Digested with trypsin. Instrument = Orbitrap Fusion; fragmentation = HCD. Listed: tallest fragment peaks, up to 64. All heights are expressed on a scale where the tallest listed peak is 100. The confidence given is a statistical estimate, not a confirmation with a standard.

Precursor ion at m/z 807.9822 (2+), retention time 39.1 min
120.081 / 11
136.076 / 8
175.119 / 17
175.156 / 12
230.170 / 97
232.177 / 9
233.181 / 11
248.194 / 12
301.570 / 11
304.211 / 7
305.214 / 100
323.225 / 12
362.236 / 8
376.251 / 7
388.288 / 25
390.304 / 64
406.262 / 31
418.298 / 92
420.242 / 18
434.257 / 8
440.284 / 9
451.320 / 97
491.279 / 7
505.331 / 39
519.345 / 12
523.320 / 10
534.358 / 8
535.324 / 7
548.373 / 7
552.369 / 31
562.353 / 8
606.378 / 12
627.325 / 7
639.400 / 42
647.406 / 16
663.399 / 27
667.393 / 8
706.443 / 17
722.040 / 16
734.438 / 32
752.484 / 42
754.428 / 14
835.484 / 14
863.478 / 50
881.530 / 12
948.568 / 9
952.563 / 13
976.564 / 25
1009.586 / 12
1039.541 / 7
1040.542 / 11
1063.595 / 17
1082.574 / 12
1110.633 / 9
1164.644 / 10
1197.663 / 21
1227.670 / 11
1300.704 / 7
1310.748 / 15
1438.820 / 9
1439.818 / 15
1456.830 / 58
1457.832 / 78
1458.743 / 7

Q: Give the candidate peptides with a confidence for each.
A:
#1 [TMTpro]-ISTGAELSTK[TMTpro] - firm

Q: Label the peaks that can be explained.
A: y1 = 451.320 | y2 = 552.369 | y3 = 639.400 | y4 = 752.484 | y5 = 881.530 | y6 = 952.563 | y7 = 1009.586 | y8 = 1110.633 | y9 = 1197.663 | b1 = 418.298 | b2 = 505.331 | b3 = 606.378 | b4 = 663.399 | b5 = 734.438 | b6 = 863.478 | b7 = 976.564 | b8 = 1063.595 | b9 = 1164.644 | y2-18 = 534.358 | a1 = 390.304 | a5 = 706.443 | a6 = 835.484 | a7 = 948.568 | tag ion = 305.214

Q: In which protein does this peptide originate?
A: MAP7 domain-containing protein 1 (Map7d1, A0A8I5ZM56), residues 453 to 462.

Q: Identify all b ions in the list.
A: b1, b2, b3, b4, b5, b6, b7, b8 and b9.

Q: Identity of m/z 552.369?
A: m/z: 552.369 | Ion: y2 | Description: the last 2 residues (TK), charge 1+